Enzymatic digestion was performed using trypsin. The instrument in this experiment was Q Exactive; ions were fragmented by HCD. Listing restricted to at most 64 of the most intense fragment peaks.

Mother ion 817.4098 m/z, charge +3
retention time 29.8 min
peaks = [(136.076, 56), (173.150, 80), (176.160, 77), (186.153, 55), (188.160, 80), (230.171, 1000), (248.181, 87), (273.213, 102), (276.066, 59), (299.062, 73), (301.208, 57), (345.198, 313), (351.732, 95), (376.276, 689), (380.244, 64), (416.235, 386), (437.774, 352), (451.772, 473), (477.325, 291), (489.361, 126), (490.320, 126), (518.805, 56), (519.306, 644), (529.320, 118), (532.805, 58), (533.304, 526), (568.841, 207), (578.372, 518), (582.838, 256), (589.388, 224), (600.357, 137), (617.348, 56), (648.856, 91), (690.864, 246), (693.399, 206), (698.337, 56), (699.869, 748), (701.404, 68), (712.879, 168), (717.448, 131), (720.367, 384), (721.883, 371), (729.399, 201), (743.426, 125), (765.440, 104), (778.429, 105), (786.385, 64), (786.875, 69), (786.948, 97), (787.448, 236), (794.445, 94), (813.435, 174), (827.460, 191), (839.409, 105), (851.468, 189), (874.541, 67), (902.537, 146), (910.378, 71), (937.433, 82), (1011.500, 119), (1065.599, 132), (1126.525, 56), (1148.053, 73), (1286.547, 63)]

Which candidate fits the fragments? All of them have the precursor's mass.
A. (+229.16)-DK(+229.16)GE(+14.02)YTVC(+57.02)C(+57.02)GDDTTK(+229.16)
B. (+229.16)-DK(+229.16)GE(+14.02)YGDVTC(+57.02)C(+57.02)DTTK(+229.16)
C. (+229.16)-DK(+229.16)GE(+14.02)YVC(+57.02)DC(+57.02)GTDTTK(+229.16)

C
Count the b and y ions that match: 11 for A, 11 for B and 18 for C.

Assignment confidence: 0.90
Fragment matches: intact tag at 230.17; y(1) at 376.28; b(5)^2+ at 533.30; y(3) at 578.37; b(4)^2+ at 451.77; b(8)^2+ at 720.37; b(1) at 345.20; y(2) at 477.33; b(6)^2+ at 582.84; y(4) at 693.40; y(6) at 851.47; b(4) at 902.54; b(5) at 1065.60; y(7) at 1011.50; b(2)^2+ at 351.73; y(5) at 794.45; a(4) at 874.54; b(3)^2+ at 380.24; y(9) at 1286.55; y(8) at 1126.53; imm(Y) at 136.08